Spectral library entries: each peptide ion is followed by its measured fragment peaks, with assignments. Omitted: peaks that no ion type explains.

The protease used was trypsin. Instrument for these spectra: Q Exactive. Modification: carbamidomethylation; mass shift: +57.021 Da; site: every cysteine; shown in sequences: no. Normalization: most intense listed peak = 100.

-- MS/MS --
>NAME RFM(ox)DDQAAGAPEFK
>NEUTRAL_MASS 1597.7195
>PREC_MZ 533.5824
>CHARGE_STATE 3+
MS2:
'520.276','100' y4
'648.334','95' y6
'681.264','73' b5
'809.321','70' b6
'719.372','67' y7
'294.181','66' y2
'147.113','51' y1
'130.086','47' y1-NH3
'617.266','38' b5-CH4SO
'451.210','36' b3
'880.361','34' b7
'566.239','30' b4
'374.170','22' internal PEF
'341.136','21' b5^2
'790.411','18' y8
'745.325','16' b6-CH4SO
'226.119','16' internal GAP
'440.685','14' b7^2
'852.369','13' a7
'355.159','12' internal GAPE
'405.213','6' y3-H2O
Conf.: confident, 99%

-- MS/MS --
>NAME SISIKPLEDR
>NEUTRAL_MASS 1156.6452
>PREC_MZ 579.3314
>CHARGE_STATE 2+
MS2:
'629.325','100' y5
'173.129','77' a2
'957.536','53' y8
'175.119','49' y1
'757.420','41' y6
'201.123','36' b2
'270.145','24' b3-H2O
'288.155','20' b3
'870.506','15' y7
'290.146','14' y2
'479.272','13' y8^2
'379.213','11' y6^2
'158.092','6' y1-NH3
'383.229','6' b4-H2O
'242.186','6' internal IK
'612.298','5' y5-NH3
'211.145','4' internal PL
'532.274','3' y4
'315.167','2' y5^2
'940.509','2' y8-NH3
'740.397','2' y6-NH3
'739.413','2' y6-H2O
'611.314','2' y5-H2O
'340.187','2' internal PLE
'455.215','2' internal PLED
'370.701','1' y6-NH3^2
'570.328','1' parent-H2O^2
Conf.: confident, 99%

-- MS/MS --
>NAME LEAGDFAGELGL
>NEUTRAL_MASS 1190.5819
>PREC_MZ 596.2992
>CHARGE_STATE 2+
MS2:
'189.123','100' y2
'132.102','71' y1
'215.139','44' a2
'243.133','40' b2
'171.112','37' y2-H2O
'302.207','25' y3
'187.071','24' internal GE
'468.207','20' b5-H2O
'761.345','16' b8
'258.108','15' internal EAG
'300.155','14' internal GEL
'633.286','14' b6
'890.387','14' b9
'704.325','12' b7
'244.092','6' internal AGD
'371.191','6' b4
'486.219','6' b5
'320.123','5' internal GDF
'391.161','5' internal AGDF
'357.176','5' internal GELG
'405.175','5' internal FAGE
'314.170','5' b3
'743.329','5' b8-H2O
Conf.: confident, 99%

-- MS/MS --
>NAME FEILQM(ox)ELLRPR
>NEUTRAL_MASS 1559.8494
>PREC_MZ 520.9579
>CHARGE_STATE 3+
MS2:
'610.878','100' y10-CH4SO^2
'249.123','76' a2
'554.336','64' y9-CH4SO^2
'277.118','63' b2
'175.119','35' y1
'642.877','34' y10^2
'586.334','30' y9^2
'497.794','24' y8-CH4SO^2
'529.792','21' y8^2
'272.172','16' y2
'707.397','13' y11^2
'866.519','10' y7-CH4SO
'465.764','8' y7^2
'390.202','7' b3
'327.723','7' y5^2
'433.764','6' y7-CH4SO^2
'994.575','3' y8-CH4SO
Conf.: confident, 99%

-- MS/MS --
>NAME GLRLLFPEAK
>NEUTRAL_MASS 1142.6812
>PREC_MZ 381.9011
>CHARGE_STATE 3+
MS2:
'444.244','100' y4
'553.381','78' b5
'218.149','68' y2
'525.386','52' a5
'222.626','39' y4^2
'227.102','38' internal PE
'440.296','30' b4
'327.213','29' b3
'329.181','28' y3-H2O
'147.113','22' y1
'298.139','21' internal PEA
'412.302','20' a4
'199.107','20' internal PE-CO
'347.191','16' y3
'672.456','16' a6
'700.448','15' b6
'130.086','14' y1-NH3
'143.118','11' a2
'200.139','11' y2-H2O
'591.313','11' y5
'171.113','4' b2
'426.234','3' y4-H2O
Conf.: confident, 99%